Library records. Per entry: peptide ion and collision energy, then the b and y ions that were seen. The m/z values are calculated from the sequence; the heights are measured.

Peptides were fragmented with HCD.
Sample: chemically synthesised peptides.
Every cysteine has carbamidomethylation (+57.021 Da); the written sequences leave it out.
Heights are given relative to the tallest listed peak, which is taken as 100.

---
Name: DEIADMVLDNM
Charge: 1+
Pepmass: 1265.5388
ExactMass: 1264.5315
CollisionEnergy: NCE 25
mz: [245.077, 264.101, 358.161, 429.198, 492.212, 544.225, 591.281, 675.265, 774.334, 887.418, 1002.445]
I: [6, 6, 15, 12, 8, 33, 10, 81, 100, 24, 9]
label: ["b2", "y2", "b3", "b4", "y4", "b5", "y5", "b6", "b7", "b8", "b9"]

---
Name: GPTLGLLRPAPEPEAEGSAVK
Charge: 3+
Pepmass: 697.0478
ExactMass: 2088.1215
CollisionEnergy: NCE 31
mz: [147.113, 155.081, 159.113, 246.181, 256.129, 317.218, 369.213, 426.235, 444.227, 461.272, 539.319, 557.275, 590.314, 601.848, 641.320, 661.352, 719.370, 775.912, 790.394, 808.504, 832.454, 860.965, 887.447, 917.507, 922.481, 968.031, 976.594, 1113.542, 1202.689, 1281.632]
I: [15, 24, 1, 6, 34, 4, 5, 2, 20, 6, 3, 5, 7, 2, 3, 10, 9, 20, 4, 2, 18, 100, 22, 30, 5, 25, 4, 4, 6, 5]
label: ["y1", "b2", "y3 2+", "y2", "b3", "y3", "b4", "b5", "y9 2+", "y5", "b6", "y11 2+", "y6", "b12 2+", "y13 2+", "y7", "y14 2+", "y15 2+", "y8", "b8", "y16 2+", "y17 2+", "y9", "y18 2+", "b19 2+", "y19 2+", "b10", "y11", "b12", "y13"]

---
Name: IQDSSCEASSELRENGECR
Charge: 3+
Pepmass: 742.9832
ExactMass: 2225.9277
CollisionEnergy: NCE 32
mz: [175.119, 242.150, 335.150, 517.246, 668.799, 704.318, 768.839, 848.854, 892.370, 935.886, 993.400, 1057.429]
I: [8, 17, 6, 5, 9, 20, 7, 7, 17, 56, 100, 9]
label: ["y1", "b2", "y2", "y8 2+", "y11 2+", "y12 2+", "y13 2+", "y14 2+", "y15 2+", "y16 2+", "y17 2+", "y18 2+"]

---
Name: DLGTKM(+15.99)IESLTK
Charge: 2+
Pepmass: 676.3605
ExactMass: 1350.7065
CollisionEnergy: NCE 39
mz: [147.113, 229.118, 248.160, 286.140, 361.245, 387.187, 448.277, 452.726, 483.270, 515.282, 533.794, 562.305, 577.319, 618.847, 662.318, 690.403, 775.402, 837.439, 904.444, 965.534, 991.477, 1066.581, 1123.603]
I: [75, 47, 100, 30, 13, 18, 42, 2, 13, 6, 3, 12, 21, 4, 14, 24, 7, 15, 4, 7, 5, 2, 6]
label: ["y1", "b2", "y2", "b3", "y3", "b4", "y4", "b8 2+", "y8 2+", "b5", "y9 2+", "y10 2+", "y5", "y11 2+", "b6", "y6", "b7", "y7", "b8", "y8", "b9", "y9", "y10"]

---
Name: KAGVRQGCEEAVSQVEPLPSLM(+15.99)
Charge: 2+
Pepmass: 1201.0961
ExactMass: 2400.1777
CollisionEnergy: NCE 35
mz: [166.053, 200.139, 279.137, 366.169, 463.222, 512.330, 576.306, 593.785, 640.389, 643.320, 673.359, 686.836, 697.410, 750.865, 800.399, 986.484, 1115.526, 1186.563]
I: [43, 2, 45, 12, 100, 4, 3, 8, 1, 5, 8, 5, 1, 3, 2, 4, 4, 2]
label: ["y1", "b2", "y2", "y3", "y4", "b5", "y5", "b11 2+", "b6", "b12 2+", "y6", "b13 2+", "b7", "b14 2+", "b15 2+", "b9", "b10", "b11"]

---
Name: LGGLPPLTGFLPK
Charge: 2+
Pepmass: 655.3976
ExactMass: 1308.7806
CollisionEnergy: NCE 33
mz: [147.113, 171.113, 228.134, 244.166, 341.218, 357.250, 436.766, 438.271, 485.292, 561.340, 570.345, 662.387, 775.471, 872.524, 953.545, 969.577, 1066.630, 1196.704]
I: [6, 8, 52, 32, 8, 6, 15, 10, 100, 5, 3, 7, 4, 44, 5, 80, 2, 2]
label: ["y1", "b2", "b3", "y2", "b4", "y3", "y8 2+", "b5", "y9 2+", "y5", "y11 2+", "y6", "y7", "y8", "b10", "y9", "b11", "y12"]

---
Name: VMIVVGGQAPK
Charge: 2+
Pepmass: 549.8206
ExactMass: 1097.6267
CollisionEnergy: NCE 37
mz: [147.113, 231.116, 244.166, 315.203, 328.690, 344.200, 443.261, 443.269, 500.283, 500.286, 557.304, 656.373, 656.380, 755.441, 868.525, 999.566]
I: [11, 100, 61, 21, 1, 34, 7, 7, 11, 11, 50, 64, 64, 41, 23, 3]
label: ["y1", "b2", "y2", "y3", "y7 2+", "b3", "y4", "b4", "y5", "y10 2+", "y6", "y7", "b7", "y8", "y9", "y10"]